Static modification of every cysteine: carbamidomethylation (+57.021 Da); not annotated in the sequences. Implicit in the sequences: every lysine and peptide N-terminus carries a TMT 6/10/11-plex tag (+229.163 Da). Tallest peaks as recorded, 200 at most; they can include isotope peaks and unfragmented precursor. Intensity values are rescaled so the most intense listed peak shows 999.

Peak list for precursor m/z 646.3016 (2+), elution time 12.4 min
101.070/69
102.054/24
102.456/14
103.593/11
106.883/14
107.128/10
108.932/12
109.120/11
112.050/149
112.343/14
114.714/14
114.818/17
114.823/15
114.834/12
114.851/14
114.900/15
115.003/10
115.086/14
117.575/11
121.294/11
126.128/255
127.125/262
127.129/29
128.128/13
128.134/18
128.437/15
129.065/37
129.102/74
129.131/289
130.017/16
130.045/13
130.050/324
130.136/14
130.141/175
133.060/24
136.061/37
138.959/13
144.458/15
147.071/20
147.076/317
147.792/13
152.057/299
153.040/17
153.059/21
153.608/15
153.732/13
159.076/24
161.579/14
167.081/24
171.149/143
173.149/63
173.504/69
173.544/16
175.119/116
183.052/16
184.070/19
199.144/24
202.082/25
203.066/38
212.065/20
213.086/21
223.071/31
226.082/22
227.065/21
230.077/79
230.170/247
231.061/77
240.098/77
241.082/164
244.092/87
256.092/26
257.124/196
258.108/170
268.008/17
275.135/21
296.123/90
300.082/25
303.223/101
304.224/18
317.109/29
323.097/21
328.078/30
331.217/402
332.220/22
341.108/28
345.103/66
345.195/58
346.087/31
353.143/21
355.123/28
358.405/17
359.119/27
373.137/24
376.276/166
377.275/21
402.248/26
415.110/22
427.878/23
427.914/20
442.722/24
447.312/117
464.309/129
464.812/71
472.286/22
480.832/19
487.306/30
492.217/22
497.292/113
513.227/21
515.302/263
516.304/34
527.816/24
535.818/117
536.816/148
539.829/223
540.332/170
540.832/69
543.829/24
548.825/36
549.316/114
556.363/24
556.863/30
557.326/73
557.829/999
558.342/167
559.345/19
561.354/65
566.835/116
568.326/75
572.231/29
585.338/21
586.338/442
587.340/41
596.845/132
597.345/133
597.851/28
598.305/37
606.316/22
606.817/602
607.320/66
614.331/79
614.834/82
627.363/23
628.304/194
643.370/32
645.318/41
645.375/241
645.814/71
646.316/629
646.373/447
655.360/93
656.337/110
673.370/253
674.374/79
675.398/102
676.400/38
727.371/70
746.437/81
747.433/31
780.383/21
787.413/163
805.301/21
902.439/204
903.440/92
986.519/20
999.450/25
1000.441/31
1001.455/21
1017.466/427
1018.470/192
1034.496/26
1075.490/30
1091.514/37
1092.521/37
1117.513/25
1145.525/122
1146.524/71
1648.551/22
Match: TPSASNDDQQ
Probability correct: 99%
Modifications: only the fixed ones; Molecular formula: C48[13C]4H83N14[15N]O23; Mass error: -0.3 ppm; Explained intensity: 40%; Bonds covered: 8 of 9; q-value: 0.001; Stretches of unproven order: P2-S3
Fragment ions:
y1 147.076
y2 275.135
b1 331.217
b3 515.302
b4 586.338
b5 673.370
b6 787.413
b7 902.439
b8 1017.466
b9 1145.525
y1-H2O 129.065
y2-H2O 257.124
y2-NH3 258.108
y3-NH3 373.137
b3-H2O 497.292
b4-H2O 568.326
b5-H2O 655.360
b8-H2O 999.450
b8-NH3 1000.441
a1 303.223
a3 487.306
a4 558.342
a5 645.375
SND internal 317.109
NDD internal 345.103
DDQ internal 359.119
PSASND internal 572.231
imm. Q 101.070
tag ion 230.170
tag reporter 126.128
tag reporter 127.125
tag reporter 127.129
tag reporter 128.128
tag reporter 128.134
tag reporter 129.131
tag reporter 130.136
tag reporter 130.141
a1 isotope 304.224
b1 isotope 332.220
b3 isotope 516.304
a4 isotope 559.345
b4 isotope 587.340
b5 isotope 674.374
b7 isotope 903.440
b8 isotope 1018.470
b9 isotope 1146.524

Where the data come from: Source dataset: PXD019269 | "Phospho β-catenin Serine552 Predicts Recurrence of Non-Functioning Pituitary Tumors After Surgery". Taxon: Homo sapiens. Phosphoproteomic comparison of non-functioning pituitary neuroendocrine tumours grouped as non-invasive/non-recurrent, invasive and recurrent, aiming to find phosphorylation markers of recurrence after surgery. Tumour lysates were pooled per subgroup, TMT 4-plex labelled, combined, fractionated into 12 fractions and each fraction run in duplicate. The sample: material: pituitary tumour tissue; clinical group: non-functioning pituitary tumour; extract: TiO2 phosphopeptide enrichment; tmt channels: non-invasive/non-recurrent (126), invasive (127, 129), recurrent (130); fraction: bRPLC fraction 5. Proteins were cut into peptides with trypsin. The spectra come from LTQ Orbitrap, and fragmentation was by HCD.